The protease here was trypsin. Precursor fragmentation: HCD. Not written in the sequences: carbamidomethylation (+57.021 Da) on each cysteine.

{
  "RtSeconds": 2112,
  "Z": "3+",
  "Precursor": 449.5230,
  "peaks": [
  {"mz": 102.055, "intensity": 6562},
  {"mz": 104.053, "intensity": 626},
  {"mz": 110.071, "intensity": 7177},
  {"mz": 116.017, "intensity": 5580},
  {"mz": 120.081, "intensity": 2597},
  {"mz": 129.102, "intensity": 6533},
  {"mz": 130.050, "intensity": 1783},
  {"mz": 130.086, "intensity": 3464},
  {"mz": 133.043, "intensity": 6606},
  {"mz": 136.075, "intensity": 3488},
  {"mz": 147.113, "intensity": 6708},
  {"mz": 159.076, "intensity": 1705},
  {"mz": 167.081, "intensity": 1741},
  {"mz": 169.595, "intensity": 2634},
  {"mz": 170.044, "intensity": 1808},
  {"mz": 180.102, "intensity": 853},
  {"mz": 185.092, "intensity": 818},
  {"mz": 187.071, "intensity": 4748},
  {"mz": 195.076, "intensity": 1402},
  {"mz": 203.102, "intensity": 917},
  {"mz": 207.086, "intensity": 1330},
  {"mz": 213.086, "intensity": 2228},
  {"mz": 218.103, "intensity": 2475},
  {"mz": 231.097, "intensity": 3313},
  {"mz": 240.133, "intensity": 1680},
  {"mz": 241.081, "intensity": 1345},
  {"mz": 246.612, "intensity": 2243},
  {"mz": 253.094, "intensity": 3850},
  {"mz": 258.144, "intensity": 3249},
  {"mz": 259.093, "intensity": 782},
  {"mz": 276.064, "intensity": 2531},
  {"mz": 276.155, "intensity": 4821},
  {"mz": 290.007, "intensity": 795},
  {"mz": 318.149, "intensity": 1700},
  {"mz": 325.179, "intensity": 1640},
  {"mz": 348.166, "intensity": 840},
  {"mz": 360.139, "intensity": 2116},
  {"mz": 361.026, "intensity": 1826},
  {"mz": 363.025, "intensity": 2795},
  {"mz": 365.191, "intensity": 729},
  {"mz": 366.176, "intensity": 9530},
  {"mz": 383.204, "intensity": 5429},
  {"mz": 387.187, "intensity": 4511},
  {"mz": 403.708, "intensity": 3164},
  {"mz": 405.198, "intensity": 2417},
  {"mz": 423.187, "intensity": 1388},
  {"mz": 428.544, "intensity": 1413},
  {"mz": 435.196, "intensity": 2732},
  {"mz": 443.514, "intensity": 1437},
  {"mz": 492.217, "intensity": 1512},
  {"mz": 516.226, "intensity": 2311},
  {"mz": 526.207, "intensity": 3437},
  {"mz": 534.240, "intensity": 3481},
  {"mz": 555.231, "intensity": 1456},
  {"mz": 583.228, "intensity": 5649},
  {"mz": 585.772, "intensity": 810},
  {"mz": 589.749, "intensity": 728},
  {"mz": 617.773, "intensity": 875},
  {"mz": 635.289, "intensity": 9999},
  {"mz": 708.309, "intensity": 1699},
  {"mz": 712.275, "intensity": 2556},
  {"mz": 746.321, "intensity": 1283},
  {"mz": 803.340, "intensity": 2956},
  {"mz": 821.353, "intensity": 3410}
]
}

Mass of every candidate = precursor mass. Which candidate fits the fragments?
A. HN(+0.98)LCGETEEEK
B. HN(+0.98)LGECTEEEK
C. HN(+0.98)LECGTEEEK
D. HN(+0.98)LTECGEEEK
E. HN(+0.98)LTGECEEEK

The answer is HN(+0.98)LCGETEEEK, option A.

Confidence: very strong
Ion assignments: 635.289 (y5), 366.176 (b3), 110.071 (immonium H), 147.113 (y1), 133.043 (immonium C(cam)), 102.055 (immonium E), 129.102 (y1-H2O), 583.228 (b5), 276.155 (y2), 187.071 (internal GE), 387.187 (y3-H2O), 253.094 (b2), 534.240 (y4), 130.086 (y1-NH3), 526.207 (b4), 821.353 (y7), 231.097 (internal ET), 258.144 (y2-H2O), 803.340 (y7-H2O), 712.275 (b6), 405.198 (y3), 516.226 (y4-H2O), 213.086 (internal ET-H2O), 360.139 (internal ETE), 159.076 (internal GE-CO), 318.149 (y5++), 555.231 (a5), 443.514 (p-H2O+++), 241.081 (internal EE-H2O), 746.321 (y6-H2O), 203.102 (y3++), 348.166 (b3-H2O), 259.093 (internal EE)